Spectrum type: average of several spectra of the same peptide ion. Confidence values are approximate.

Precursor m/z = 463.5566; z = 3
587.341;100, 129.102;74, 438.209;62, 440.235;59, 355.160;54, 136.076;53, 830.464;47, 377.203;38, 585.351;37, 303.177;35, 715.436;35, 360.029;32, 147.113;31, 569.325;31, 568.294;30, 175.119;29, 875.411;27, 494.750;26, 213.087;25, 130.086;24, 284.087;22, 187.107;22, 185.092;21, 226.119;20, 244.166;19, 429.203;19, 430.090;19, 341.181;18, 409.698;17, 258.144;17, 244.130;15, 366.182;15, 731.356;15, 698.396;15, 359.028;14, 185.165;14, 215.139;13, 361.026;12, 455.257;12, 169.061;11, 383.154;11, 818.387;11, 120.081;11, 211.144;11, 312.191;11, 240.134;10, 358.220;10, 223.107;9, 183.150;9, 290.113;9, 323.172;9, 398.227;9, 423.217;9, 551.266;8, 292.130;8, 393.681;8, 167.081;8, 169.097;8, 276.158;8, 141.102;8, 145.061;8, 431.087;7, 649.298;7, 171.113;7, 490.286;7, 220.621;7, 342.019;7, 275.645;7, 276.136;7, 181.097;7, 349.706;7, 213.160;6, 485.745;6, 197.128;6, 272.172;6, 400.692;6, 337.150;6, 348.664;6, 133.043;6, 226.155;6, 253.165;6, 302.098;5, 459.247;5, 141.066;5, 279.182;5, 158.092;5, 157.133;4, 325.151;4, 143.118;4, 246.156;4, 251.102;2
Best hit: EGDVLGSYQHGAR (prob. 0.99)
PTMs: none | Elemental formula: C58H89N19O21 | Monoisotopic mass: 1387.6480 Da | Explained intensity: 33% | Cleavages seen: 10 of 12
Marked peaks:
175.119 y1
246.156 y2
303.177 y3
440.235 y4
220.621 y4(2+)
568.294 y5
731.356 y6
366.182 y6(2+)
818.387 y7
409.698 y7(2+)
875.411 y8
438.209 y8(2+)
494.750 y9(2+)
302.098 b3
158.092 y1-17
551.266 y5-17
276.136 y5-17(2+)
400.692 y7-18(2+)
429.203 y8-18(2+)
485.745 y9-18(2+)
169.061 b2-18
284.087 b3-18
383.154 b4-18
240.134 LGS-18 internal
258.144 LGS internal
136.076 imm. Y

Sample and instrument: organism=Escherichia coli. Precursor fragmentation: HCD.